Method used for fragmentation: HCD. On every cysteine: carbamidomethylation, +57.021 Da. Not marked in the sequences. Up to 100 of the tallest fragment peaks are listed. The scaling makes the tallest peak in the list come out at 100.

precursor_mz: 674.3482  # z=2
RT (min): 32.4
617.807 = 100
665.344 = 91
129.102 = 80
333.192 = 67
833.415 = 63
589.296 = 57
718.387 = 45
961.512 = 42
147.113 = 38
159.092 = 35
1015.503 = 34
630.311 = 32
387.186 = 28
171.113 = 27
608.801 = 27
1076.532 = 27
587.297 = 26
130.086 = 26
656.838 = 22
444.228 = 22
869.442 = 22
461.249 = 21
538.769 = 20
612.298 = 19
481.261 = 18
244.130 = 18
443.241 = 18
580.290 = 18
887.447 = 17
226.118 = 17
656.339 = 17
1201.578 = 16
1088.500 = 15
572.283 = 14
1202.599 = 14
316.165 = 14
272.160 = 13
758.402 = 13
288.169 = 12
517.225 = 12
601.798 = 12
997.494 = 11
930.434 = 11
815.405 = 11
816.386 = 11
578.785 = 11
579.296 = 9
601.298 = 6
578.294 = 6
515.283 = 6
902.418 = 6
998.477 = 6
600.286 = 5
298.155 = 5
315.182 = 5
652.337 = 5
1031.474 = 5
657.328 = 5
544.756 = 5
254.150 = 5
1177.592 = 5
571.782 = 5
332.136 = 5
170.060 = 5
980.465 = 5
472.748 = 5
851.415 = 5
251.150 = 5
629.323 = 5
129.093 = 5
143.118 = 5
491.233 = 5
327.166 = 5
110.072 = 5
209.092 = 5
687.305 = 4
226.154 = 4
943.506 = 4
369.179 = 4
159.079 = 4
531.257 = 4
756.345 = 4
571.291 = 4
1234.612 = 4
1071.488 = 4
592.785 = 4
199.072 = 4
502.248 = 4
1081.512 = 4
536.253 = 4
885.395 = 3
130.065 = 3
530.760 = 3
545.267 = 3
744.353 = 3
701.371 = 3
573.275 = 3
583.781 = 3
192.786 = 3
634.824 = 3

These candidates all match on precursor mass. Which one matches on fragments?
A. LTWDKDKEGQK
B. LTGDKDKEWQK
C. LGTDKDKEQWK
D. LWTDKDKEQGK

The answer is C. For the b and y ions, the match counts are 7 for A, 19 for B, 24 for C and 7 for D.

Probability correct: 0.99
Fragment matches:
  129.102 y1-H2O
  130.086 y1-NH3
  143.118 a2
  147.113 y1
  159.092 imm(W)
  171.113 b2
  244.130 DK internal
  254.150 b3-H2O
  272.160 b3
  315.182 y2-H2O
  316.165 y2-NH3
  333.192 y2
  369.179 b4-H2O
  387.186 b4
  443.241 y3-H2O
  444.228 b8²⁺
  461.249 y3
  472.748 y7-NH3²⁺
  481.261 y7²⁺
  515.283 b5
  538.769 y8²⁺
  572.283 y4-H2O
  573.275 y4-NH3
  580.290 y9-H2O²⁺
  589.296 y9²⁺
  592.785 b10-NH3²⁺
  601.298 b10²⁺
  608.801 y10-H2O²⁺
  612.298 b6-H2O
  617.807 y10²⁺
  630.311 b6
  665.344 precursor-H2O²⁺
  701.371 y5-NH3
  718.387 y5
  758.402 b7
  815.405 y6-H2O
  816.386 y6-NH3
  833.415 y6
  869.442 b8-H2O
  887.447 b8
  943.506 y7-H2O
  961.512 y7
  997.494 b9-H2O
  998.477 b9-NH3
  1015.503 b9
  1076.532 y8
  1177.592 y9
  1201.578 b10
  1234.612 y10